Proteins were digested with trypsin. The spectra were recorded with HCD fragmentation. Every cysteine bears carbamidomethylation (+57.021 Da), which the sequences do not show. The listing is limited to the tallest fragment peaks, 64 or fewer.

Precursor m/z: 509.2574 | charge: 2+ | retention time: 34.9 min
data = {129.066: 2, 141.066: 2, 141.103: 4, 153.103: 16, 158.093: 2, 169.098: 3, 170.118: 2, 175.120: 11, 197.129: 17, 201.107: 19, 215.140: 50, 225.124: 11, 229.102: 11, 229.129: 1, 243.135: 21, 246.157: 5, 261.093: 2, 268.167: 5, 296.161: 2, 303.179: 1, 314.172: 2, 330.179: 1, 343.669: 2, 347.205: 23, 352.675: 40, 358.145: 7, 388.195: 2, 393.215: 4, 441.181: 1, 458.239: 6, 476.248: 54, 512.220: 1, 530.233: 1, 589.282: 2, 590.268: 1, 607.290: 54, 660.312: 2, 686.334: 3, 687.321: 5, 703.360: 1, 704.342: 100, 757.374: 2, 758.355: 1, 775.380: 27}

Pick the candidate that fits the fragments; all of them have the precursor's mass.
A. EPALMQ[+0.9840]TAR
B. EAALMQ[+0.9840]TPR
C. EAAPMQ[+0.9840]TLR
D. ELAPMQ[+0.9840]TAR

The peptide is ELAPMQ[+0.9840]TAR (D). Matched b and y ions stand at 5 for A, 1 for B, 1 for C and 11 for D.

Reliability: secure, 99%
Peaks accounted for: 141.103 -> internal-AP-28 | 158.093 -> y1-17 | 169.098 -> internal-AP | 175.120 -> y1 | 201.107 -> internal-PM-28 | 215.140 -> a2 | 225.124 -> b2-18 | 229.102 -> internal-PM | 229.129 -> y2-17 | 243.135 -> b2 | 246.157 -> y2 | 261.093 -> internal-MQ[+0.9840] | 296.161 -> b3-18 | 314.172 -> b3 | 330.179 -> y3-17 | 343.669 -> y6-18^2 | 347.205 -> y3 | 352.675 -> y6^2 | 358.145 -> internal-PMQ[+0.9840] | 388.195 -> y7^2 | 393.215 -> b4-18 | 458.239 -> y4-18 | 476.248 -> y4 | 530.233 -> internal-PMQ[+0.9840]TA | 589.282 -> y5-18 | 590.268 -> y5-17 | 607.290 -> y5 | 686.334 -> y6-18 | 687.321 -> y6-17 | 704.342 -> y6 | 757.374 -> y7-18 | 758.355 -> y7-17 | 775.380 -> y7